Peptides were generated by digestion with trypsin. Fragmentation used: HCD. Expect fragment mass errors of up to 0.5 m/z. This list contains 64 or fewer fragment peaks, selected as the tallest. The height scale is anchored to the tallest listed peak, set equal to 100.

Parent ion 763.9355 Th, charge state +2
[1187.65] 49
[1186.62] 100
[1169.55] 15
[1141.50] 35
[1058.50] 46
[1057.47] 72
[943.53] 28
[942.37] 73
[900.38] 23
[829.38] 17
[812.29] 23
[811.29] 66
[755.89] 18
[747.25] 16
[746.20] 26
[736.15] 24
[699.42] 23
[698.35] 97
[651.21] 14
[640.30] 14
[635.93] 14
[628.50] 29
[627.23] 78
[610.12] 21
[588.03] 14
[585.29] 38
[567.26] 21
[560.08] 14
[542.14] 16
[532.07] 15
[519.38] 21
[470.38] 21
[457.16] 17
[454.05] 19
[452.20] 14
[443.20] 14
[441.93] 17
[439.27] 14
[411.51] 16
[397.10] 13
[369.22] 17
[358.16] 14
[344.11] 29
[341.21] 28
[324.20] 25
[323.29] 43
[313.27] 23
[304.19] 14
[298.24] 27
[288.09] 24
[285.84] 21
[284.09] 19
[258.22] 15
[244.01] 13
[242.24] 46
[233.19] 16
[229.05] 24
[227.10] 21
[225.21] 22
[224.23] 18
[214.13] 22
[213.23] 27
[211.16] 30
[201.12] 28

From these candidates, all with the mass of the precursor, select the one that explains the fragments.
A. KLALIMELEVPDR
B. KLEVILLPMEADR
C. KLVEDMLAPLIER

The answer is KLVEDMLAPLIER, option C.

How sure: near certain
Peak labels:
224.23,b2-H2O
225.21,b2-NH3
242.24,b2
304.19,y2
313.27,a3
323.29,b3-H2O
341.21,b3
452.20,b4-H2O
470.38,b4
567.26,b5-H2O
585.29,b5
627.23,y5
698.35,y6
699.42,y6 isotope
811.29,y7
812.29,y7 isotope
829.38,b7
900.38,b8
942.37,y8
943.53,y8 isotope
1057.47,y9
1058.50,y9 isotope
1169.55,y10-NH3
1186.62,y10
1187.65,y10 isotope